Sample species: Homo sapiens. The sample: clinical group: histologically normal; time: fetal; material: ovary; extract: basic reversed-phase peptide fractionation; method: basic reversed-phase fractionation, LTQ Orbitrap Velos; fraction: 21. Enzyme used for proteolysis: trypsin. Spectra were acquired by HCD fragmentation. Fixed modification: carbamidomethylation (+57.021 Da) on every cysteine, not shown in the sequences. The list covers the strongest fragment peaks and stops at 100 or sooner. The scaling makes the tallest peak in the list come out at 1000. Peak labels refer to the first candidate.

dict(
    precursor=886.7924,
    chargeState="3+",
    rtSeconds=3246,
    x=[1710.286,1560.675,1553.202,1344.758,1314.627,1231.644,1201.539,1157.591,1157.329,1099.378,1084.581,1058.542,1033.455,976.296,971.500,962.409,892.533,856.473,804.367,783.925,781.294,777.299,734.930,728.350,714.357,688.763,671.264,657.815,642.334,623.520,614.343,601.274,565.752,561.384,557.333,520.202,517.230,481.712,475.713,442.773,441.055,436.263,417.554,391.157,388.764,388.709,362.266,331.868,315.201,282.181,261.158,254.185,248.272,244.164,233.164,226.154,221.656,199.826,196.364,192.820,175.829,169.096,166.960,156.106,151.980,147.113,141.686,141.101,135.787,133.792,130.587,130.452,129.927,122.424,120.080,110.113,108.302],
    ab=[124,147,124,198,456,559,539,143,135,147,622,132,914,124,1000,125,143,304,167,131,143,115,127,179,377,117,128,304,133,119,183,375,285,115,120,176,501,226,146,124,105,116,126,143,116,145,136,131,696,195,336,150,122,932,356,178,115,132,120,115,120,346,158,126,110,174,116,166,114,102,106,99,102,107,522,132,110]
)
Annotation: {"147.113": "y1 +K", "244.164": "y2 +P", "315.201": "y3 +A", "614.343": "y6 +DAI", "856.473": "y8 +EL", "971.500": "y9 +D", "1084.581": "y10 +I", "1231.644": "y11 +F", "391.157": "b3 +[+43.0058]-AFE", "520.202": "b4 +E", "962.409": "b8", "481.712": "b8++", "1033.455": "b9 +A", "517.230": "b9++", "565.752": "b10++ +P", "1201.539": "b11 +A", "601.274": "b11++", "1314.627": "b12 +I", "657.815": "b12++", "714.357": "b13++ +I", "226.154": "y2-H2O", "141.101": "int. AP-CO", "169.096": "int. AP", "233.164": "int. IF-CO", "261.158": "int. IF", "282.181": "int. PAI", "120.080": "F immonium"}
Likeliest peptide: [+43.0058]-AFEEAEKNAPAIIFIDELDAIAPK
Probability correct: 99%
Elemental formula: C121H188N28O39
Calculated mass: 2657.3588 Da
Precursor error: -1.3 ppm
Bond coverage: 15 of 23
Protein: Transitional endoplasmic reticulum ATPase (VCP, P55072)
Protein positions: 289-312
Order taken from the database: A1-E3, A5-N8, E17-L18, D19-I21